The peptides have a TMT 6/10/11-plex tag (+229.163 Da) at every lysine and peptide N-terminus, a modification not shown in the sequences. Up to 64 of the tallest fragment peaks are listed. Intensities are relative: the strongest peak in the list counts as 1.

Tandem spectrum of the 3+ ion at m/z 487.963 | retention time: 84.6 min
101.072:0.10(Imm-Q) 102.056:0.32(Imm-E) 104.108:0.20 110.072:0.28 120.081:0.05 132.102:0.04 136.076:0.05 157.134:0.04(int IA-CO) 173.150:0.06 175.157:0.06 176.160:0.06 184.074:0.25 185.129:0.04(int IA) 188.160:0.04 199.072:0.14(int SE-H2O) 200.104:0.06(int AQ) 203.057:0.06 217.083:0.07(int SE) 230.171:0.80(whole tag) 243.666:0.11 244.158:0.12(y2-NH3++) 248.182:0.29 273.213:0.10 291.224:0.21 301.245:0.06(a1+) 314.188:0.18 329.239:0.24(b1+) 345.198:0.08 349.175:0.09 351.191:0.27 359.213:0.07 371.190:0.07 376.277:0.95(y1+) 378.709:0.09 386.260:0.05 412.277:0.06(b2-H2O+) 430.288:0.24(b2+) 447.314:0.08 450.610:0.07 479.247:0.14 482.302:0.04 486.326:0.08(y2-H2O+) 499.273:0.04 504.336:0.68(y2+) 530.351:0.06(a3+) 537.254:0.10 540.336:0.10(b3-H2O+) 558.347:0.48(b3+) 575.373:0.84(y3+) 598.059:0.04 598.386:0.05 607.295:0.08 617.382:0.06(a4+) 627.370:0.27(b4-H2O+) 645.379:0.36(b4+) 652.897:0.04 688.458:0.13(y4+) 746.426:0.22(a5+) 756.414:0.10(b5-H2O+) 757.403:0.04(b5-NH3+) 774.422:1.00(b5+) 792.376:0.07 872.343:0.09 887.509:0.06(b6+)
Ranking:
* VTQSEIAQK (confidence 99%)
Calculated mass: 1460.8604 Da
Backbone bonds with an ion: 8 of 8
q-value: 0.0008
Protein match: Alpha-parvin (PARVA, Q9NVD7)
Specificity: one end was not made by the enzyme
Residues the ladder does not order: none

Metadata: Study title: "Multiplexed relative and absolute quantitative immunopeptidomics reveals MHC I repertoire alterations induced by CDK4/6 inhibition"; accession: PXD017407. The material is from Homo sapiens. Enzyme used for proteolysis: trypsin. Fragmentation by HCD; spectra measured on Q Exactive HF.